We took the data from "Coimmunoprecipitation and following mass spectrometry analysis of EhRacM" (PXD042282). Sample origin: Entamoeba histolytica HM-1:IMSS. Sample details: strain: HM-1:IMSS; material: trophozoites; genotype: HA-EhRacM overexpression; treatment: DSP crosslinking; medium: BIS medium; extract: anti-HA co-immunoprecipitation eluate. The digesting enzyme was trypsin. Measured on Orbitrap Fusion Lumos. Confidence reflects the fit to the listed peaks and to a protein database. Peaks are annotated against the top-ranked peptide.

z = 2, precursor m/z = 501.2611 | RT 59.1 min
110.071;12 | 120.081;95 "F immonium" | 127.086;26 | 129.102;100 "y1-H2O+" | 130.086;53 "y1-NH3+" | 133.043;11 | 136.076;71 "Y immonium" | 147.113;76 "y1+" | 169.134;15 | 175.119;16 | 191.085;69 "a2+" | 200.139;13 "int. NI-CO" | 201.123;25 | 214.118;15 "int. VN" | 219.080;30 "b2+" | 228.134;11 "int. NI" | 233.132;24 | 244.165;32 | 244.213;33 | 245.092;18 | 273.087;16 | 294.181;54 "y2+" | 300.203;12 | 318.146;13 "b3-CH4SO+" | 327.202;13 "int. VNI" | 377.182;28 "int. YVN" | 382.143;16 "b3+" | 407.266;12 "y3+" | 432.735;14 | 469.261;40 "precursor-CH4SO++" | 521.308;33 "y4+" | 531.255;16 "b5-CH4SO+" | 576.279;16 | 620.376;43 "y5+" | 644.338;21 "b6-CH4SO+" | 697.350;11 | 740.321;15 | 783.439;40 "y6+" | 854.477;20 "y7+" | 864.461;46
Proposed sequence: M(+15.99)AYVNIFK (high, 99%)
Modified residues: oxidation on M1
Monoisotopic mass: 1000.5052 Da
Error: +2.5 ppm
Intensity explained: 72%
Bonds covered: 7 of 7
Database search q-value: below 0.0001
Protein match: Protein farnesyltransferase/geranylgeranyltransferase type-1 subunit alpha (EHI_074760, A0A8U0WPZ6)
Protein's organism: Entamoeba histolytica
Residues the ladder does not order: none